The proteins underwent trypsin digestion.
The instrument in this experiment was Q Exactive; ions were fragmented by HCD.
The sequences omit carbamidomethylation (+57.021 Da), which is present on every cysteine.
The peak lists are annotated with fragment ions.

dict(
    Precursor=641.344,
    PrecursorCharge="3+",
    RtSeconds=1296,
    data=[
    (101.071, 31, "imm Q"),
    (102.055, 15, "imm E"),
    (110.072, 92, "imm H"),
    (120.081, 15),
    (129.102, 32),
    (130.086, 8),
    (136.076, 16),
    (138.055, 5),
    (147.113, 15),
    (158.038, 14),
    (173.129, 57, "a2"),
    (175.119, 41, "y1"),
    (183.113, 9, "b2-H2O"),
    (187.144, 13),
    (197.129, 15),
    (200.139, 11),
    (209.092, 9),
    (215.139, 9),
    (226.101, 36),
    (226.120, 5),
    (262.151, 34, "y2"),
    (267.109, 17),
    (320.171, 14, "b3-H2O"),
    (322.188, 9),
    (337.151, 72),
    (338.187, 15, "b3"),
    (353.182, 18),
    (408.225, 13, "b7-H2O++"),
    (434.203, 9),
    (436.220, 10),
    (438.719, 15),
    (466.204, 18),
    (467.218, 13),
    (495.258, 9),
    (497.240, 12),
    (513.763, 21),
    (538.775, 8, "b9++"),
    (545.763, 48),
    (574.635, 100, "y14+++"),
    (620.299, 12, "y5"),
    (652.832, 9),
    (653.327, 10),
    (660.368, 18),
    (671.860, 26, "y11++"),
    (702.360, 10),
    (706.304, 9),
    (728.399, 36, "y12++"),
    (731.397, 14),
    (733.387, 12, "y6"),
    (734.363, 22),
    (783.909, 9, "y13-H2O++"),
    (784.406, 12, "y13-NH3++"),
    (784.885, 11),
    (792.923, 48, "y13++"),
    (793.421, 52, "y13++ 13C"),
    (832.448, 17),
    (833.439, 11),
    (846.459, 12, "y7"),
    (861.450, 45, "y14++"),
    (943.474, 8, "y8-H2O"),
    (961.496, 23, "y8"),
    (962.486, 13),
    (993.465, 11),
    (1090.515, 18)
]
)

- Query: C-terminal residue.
  R, that is, arginine.

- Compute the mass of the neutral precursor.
  Take the m/z, subtract 1.00728, multiply what remains by 3, and you get 1921.010 Da.

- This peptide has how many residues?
  It contains 16 residues.

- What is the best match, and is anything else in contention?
  SIHEIPRQDILTQESR
Probability correct: 99%